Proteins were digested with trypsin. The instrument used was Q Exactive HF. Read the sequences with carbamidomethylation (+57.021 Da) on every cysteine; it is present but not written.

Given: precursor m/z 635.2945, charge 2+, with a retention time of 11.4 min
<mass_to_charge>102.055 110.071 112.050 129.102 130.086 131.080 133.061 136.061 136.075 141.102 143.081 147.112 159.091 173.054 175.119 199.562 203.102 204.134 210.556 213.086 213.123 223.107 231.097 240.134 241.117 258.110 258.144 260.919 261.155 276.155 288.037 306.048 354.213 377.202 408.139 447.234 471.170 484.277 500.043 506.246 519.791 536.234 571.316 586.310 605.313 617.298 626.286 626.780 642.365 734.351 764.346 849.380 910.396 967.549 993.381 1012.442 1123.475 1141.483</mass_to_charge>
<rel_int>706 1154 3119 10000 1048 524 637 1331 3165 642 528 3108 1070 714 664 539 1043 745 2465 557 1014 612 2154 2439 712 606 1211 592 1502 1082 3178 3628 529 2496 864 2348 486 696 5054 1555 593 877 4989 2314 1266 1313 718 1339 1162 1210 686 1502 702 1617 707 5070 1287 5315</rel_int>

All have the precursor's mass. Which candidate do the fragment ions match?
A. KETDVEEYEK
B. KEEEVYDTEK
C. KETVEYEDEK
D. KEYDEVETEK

D, peptide KEYDEVETEK. Count the b and y ions that match: 6 for A, 7 for B, 6 for C and 13 for D.

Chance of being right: 99%
Ions assigned:
* 147.112 = y1
* 276.155 = y2
* 377.202 = y3
* 506.246 = y4
* 605.313 = y5
* 734.351 = y6
* 849.380 = y7
* 1012.442 = y8
* 1141.483 = y9
* 258.144 = b2
* 536.234 = b4
* 764.346 = b6
* 1123.475 = b9
* 129.102 = y1-H2O
* 130.086 = y1-NH3
* 240.134 = b2-H2O
* 241.117 = b2-NH3
* 626.286 = parent-H2O^2
* 626.780 = parent-NH3^2
* 408.139 = EYD internal
* 102.055 = Imm-E
* 136.075 = Imm-Y